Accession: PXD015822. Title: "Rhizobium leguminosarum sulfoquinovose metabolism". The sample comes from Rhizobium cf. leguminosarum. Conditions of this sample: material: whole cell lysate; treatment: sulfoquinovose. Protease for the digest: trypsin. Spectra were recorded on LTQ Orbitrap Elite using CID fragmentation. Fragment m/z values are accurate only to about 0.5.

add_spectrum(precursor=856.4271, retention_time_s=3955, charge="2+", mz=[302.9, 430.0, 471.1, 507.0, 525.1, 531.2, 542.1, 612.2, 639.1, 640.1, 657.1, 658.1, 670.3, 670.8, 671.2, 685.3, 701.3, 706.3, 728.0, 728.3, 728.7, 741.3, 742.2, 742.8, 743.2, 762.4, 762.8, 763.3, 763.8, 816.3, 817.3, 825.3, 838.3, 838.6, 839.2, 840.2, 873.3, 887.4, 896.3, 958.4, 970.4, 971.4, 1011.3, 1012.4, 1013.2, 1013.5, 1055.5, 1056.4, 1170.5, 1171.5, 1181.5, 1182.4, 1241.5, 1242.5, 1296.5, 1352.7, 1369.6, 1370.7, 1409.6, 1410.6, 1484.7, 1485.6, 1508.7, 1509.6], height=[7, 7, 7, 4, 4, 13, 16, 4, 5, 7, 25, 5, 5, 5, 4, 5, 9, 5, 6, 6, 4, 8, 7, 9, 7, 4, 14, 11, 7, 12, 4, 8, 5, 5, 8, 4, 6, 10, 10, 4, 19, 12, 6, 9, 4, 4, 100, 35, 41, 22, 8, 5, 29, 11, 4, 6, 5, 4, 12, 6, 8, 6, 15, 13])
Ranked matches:
#1 NLDQADPAADGIDIVGK (confidence 99%)
Modified residues: none; Molecular formula: C72H118N20O28; Error: -1.6 ppm; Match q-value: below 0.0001; Precursor neutral mass: 1710.840 Da
Assigned peaks: b4 at 471.1, b5-NH3 at 525.1, y5 at 531.2, b5 at 542.1, b6-H2O at 639.1, b6-NH3 at 640.1, b6 at 657.1, b6 isotope at 658.1, y14++ at 685.3, y7 at 701.3, y15++ at 742.8, y8 at 816.3, y8 isotope at 817.3, b8 at 825.3, y9 at 887.4, b9 at 896.3, y10 at 958.4, b10 at 1011.3, y11 at 1055.5, y11 isotope at 1056.4, y12 at 1170.5, y12 isotope at 1171.5, b12 at 1181.5, b12 isotope at 1182.4, y13 at 1241.5, y13 isotope at 1242.5, b13 at 1296.5, y14-NH3 at 1352.7, y14 at 1369.6, y14 isotope at 1370.7, b14 at 1409.6, b14 isotope at 1410.6, y15 at 1484.7, y15 isotope at 1485.6, b15 at 1508.7, b15 isotope at 1509.6